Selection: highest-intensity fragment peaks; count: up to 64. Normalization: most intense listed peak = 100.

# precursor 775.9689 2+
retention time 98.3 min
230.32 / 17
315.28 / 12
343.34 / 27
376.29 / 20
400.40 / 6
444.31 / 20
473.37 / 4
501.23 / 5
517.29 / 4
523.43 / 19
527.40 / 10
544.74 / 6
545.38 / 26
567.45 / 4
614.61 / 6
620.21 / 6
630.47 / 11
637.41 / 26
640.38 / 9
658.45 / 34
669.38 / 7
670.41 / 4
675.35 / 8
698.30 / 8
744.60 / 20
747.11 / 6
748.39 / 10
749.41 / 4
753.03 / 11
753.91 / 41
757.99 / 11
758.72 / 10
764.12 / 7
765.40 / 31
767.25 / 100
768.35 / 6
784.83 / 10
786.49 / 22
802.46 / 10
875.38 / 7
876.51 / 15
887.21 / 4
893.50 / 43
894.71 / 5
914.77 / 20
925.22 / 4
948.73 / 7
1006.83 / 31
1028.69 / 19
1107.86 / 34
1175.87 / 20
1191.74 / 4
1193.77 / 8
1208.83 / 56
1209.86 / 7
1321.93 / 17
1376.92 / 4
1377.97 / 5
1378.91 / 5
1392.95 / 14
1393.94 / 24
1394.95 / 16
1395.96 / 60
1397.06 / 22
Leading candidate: (+229.16)-LTTLQQNFK(+229.16)
Est. probability: 99%
Mods: a TMT 6/10/11-plex tag on the N-terminus and a TMT 6/10/11-plex tag on K9
Molecular formula: C65[13C]8H121N15[15N]2O19
Calculated mass: 1549.9234 Da
Precursor error: -0.1 ppm
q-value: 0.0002
Protein match: Dynein molecular motor protein light chain 1 (PAPYR_10606, A0ABQ8U5J6)
Observed mass: 1549.923 Da
Order not fixed by the main ion series: none
Interpreted peaks:
* 767.25 = precursor-H2O++
* 1208.83 = y8
* 893.50 = y5
* 1107.86 = y7
* 658.45 = b4
* 1006.83 = y6
* 765.40 = y4
* 343.34 = b1
* 637.41 = y3
* 545.38 = b3
* 786.49 = b5
* 444.31 = b2
* 376.29 = y1
* 1175.87 = b8
* 914.77 = b6
* 523.43 = y2
* 1028.69 = b7
* 876.51 = y5-NH3
* 315.28 = a1
* 630.47 = a4
* 748.39 = y4-NH3
* 527.40 = b3-H2O
* 640.38 = b4-H2O
* 1209.86 = y8 iso1
* 517.29 = a3
* 749.41 = y4-NH3 iso1
* 1191.74 = y8-NH3

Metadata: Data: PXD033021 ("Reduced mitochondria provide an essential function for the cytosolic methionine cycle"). Derived from Paratrimastix pyriformis. Recorded for this sample: material: cells; tmt channels: differential centrifugation subcellular fractions (LOPIT). Proteolytic enzyme: trypsin. MS instrument: Orbitrap Fusion | fragmentation: CID. Fragment tolerance: 0.5 m/z.